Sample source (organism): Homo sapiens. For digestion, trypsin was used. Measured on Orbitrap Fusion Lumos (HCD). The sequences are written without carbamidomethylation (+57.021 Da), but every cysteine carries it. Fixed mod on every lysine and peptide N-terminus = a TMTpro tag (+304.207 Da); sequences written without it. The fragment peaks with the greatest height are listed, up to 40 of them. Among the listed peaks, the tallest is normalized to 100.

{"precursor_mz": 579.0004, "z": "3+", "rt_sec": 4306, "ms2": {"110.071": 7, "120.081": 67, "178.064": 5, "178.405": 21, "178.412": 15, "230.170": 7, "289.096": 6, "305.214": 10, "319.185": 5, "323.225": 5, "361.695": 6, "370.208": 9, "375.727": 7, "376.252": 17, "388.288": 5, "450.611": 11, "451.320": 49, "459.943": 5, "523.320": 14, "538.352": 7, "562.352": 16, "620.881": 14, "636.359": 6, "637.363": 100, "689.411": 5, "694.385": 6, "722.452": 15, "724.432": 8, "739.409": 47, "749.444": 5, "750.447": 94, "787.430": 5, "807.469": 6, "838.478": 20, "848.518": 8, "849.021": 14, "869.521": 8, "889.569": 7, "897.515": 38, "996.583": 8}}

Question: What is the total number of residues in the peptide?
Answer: 9 residues.

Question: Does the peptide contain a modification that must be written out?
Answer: Nope.

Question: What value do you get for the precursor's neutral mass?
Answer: Result 1733.979 Da; calc: (m/z − 1.00728) × 3.

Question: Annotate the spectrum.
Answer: y(1) +K 451.32, y(3) +CQ 739.41, y(3)(2+) 370.21, y(4) +V 838.48, b(1) +A 376.25, b(2) +F 523.32, b(3) +N 637.36, b(4) +L 750.45, b(5) +F 897.52, b(6) +V 996.58, y(2)-NH3 562.35, y(3)-NH3(2+) 361.70, a(4) 722.45, a(5) 869.52, internal CQ 289.10, imm. F 120.08, intact tag 305.21

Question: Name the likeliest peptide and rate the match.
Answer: {"AFNLFVCQK": "confident"}

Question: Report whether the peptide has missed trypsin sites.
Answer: No missed sites.